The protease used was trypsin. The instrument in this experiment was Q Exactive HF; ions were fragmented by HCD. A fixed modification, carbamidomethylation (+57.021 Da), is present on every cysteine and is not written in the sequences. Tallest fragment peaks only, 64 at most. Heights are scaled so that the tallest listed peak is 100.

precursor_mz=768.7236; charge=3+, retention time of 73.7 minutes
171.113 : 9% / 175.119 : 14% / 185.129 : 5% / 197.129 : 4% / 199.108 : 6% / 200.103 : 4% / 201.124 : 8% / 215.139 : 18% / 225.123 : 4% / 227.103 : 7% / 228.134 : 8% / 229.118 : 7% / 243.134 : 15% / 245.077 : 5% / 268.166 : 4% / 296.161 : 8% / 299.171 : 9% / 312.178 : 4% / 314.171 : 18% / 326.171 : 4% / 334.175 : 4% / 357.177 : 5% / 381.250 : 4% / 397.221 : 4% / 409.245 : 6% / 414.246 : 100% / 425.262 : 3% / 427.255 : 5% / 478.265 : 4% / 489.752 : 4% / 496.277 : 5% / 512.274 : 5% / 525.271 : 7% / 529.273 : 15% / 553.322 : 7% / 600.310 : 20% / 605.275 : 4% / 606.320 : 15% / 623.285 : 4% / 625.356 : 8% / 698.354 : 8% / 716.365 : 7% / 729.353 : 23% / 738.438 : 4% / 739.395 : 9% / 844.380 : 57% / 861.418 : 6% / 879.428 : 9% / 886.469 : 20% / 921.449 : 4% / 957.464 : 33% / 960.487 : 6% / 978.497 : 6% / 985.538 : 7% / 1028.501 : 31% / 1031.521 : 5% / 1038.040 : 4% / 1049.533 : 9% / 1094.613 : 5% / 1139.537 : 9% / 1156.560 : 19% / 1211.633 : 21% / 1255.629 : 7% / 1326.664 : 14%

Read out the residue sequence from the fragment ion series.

The precursor, m/z 768.7236 with charge state 3+, has neutral mass 2303.149 Da.

The y series is read from the C-terminus and starts from water plus a proton (19.018):
y1 175.119: +156.101 = R
y? 414.246: +239.127 = an unread stretch
y? 529.273: +115.027 = D
y? 600.310: +71.037 = A
y? 729.353: +129.043 = E
y? 844.380: +115.027 = D
y? 957.464: +113.084 = L/I
y? 1028.501: +71.037 = A
y? 1156.560: +128.059 = Q
y? 1255.629: +99.069 = V
y? 1326.664: +71.035 = A
From the last y ion to the intact peptide (MH+): 977.49 = an unread stretch

b ladder, read from the N-terminal end, beginning with a proton (1.007):
b2 243.134: +242.127 = a gap, perhaps E + L/I, or K + N
b3 314.171: +71.037 = A
b4 427.255: +113.084 = L/I
b? 716.365: +289.110 = an unread stretch
b? 879.428: +163.063 = Y
b? 978.497: +99.069 = V
b? 1049.533: +71.036 = A

What the steps support is [242.127 Da]AL[289.110 Da]YVAVQALDEAD[239.127 Da]R; they leave the rest open. Each L may be isoleucine.

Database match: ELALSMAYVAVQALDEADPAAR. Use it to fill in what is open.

242.127 = EL (calculated 242.127)
289.110 = SMA (calculated 289.110)
239.127 = PAA (calculated 239.127)
Whole peptide: calculated 2303.147 Da, measured 2303.149.

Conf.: 0.99
Assignments: int VA at 171.113, y1 at 175.119, int LA at 185.129, int QA at 200.103, int LS at 201.124, a2 at 215.139, b2-H2O at 225.123, int VQ at 228.134, int LD at 229.118, b2 at 243.134, int DE at 245.077, b3-H2O at 296.161, int AVQ at 299.171, b3 at 314.171, int AYV at 334.175, y4-NH3 at 397.221, b4-H2O at 409.245, y4 at 414.246, b4 at 427.255, b5-H2O at 496.277, y5 at 529.273, y6 at 600.310, b7-H2O at 698.354, b7 at 716.365, y7 at 729.353, y8 at 844.380, b8-H2O at 861.418, b8 at 879.428, y9 at 957.464, b9-H2O at 960.487, b9 at 978.497, y10 at 1028.501, y20^2 at 1031.521, b10 at 1049.533, y11-NH3 at 1139.537, y11 at 1156.560, y12 at 1255.629, y13 at 1326.664